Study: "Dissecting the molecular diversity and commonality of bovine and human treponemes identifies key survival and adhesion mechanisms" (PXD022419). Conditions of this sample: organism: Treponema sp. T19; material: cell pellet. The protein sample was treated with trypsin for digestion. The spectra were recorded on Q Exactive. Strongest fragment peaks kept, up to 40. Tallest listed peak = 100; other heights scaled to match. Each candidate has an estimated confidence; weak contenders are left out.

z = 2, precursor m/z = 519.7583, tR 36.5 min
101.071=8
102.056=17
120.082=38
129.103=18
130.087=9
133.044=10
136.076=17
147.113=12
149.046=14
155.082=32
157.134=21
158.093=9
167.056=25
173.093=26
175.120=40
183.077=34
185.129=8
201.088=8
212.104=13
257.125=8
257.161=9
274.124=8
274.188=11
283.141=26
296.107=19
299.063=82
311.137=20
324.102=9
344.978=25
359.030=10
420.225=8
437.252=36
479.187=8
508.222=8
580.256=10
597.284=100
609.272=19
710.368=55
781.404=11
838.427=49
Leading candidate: EAGALC[Carbamidomethyl]YVR, 99%
Monoisotopic mass: 1037.4964 Da
Mass error: +5.4 ppm
Explained intensity: 61%
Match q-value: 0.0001
Protein match: Elongation factor G (fusA, A0AA87NUB7)
Neutral mass: 1037.502 Da
Stretches of unproven order: E1-A2
Ion assignments:
  175.120 y1
  274.188 y2
  437.252 y3
  597.284 y4
  710.368 y5
  781.404 y6
  838.427 y7
  201.088 b2
  158.093 y1-NH3
  257.161 y2-NH3
  420.225 y3-NH3
  580.256 y4-NH3
  183.077 b2-H2O
  311.137 b4-H2O
  102.056 a1
  173.093 a2
  157.134 int(AL-CO)
  185.129 int(AL)
  274.124 int(LC[Carbamidomethyl])
  296.107 int(C[Carbamidomethyl]Y-CO)
  324.102 int(C[Carbamidomethyl]Y)
  508.222 int(ALC[Carbamidomethyl]Y)
  133.044 imm C(cam)
  136.076 imm Y